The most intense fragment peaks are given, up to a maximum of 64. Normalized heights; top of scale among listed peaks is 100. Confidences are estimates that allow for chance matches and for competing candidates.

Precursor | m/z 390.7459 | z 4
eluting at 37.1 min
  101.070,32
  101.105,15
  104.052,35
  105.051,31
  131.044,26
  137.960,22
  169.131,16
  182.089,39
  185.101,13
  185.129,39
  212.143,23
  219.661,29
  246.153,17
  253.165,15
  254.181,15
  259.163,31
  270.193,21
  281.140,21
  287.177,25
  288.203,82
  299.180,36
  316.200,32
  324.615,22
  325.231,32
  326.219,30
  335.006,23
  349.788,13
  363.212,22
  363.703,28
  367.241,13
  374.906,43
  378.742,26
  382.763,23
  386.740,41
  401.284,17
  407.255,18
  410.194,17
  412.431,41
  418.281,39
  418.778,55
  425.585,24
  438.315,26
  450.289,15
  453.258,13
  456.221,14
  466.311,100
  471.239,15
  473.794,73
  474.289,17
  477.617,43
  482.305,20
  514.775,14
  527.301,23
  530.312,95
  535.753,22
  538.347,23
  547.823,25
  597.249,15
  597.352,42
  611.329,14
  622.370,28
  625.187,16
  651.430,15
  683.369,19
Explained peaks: 288.203 = y(2) +IR | 401.284 = y(3) +I | 538.347 = y(4) +H | 651.430 = y(5) +L | 326.219 = y(5)^2 | 382.763 = y(6)^2 +L | 418.281 = y(7)^2 +A | 482.305 = y(8)^2 +Q | 547.823 = y(9)^2 +M | 270.193 = b(2) +IR | 367.241 = b(3) +P | 466.311 = b(4) +V | 597.352 = b(5) +M | 299.180 = b(5)^2 | 363.212 = b(6)^2 +Q | 473.794 = y(8)-17^2 | 253.165 = b(2)-17 | 438.315 = a(4) | 101.070 = imm(Q) | 104.052 = imm(M)
Rank 1: IRPVMQALLHIIR (confident, 99%)
Mods: none | Formula: C71H126N22O15S | Calculated mass: 1558.9494 Da | Precursor error: +3.3 ppm | Bonds covered: 10 of 12 | Protein: Importin-7 (IPO7, O95373) | Position in protein: 539-551 | Measured neutral mass: 1558.954 Da | Peptide ends: one end was not made by the enzyme

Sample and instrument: Species sampled: Homo sapiens. Recorded for this sample: strain: HepaRG; material: differentiated HepaRG cells. Protease: trypsin. Acquired on 6550 iFunnel Q-TOF LC/MS.